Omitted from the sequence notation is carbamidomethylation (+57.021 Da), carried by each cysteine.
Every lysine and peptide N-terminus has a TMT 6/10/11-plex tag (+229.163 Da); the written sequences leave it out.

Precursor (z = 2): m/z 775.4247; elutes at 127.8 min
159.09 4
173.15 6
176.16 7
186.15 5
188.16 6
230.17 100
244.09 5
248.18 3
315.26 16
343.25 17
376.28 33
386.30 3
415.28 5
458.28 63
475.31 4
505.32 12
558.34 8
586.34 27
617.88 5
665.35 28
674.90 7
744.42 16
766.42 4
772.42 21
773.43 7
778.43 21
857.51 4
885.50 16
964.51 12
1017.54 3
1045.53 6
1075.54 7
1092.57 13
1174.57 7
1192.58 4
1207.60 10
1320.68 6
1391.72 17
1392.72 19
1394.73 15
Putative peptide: LDQWLCEK
How sure: secure
Intensity explained: 79%
Bonds covered: 7 of 7
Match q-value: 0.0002
Protein: Alpha-lactalbumin (LALBA, P00711)
Location: 134-141
Taxon: Bos taurus
Matched peaks:
* 230.17 = tag ion
* 458.28 = b2+
* 376.28 = y1+
* 665.35 = y3+
* 586.34 = b3+
* 772.42 = b4+
* 778.43 = y4+
* 343.25 = b1+
* 315.26 = a1+
* 885.50 = b5+
* 744.42 = a4+
* 1092.57 = y6+
* 964.51 = y5+
* 505.32 = y2+
* 1207.60 = y7+
* 558.34 = a3+
* 1075.54 = y6-NH3+
* 1174.57 = b7+
* 1045.53 = b6+
* 244.09 = int DQ
* 857.51 = a5+
* 159.09 = W immonium
* 766.42 = prec-H2O++
* 1017.54 = a6+

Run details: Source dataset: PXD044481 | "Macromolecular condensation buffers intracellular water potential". Organism(s): Mus musculus. Proteins were subjected to digestion with trypsin. These are HCD spectra acquired on Q Exactive.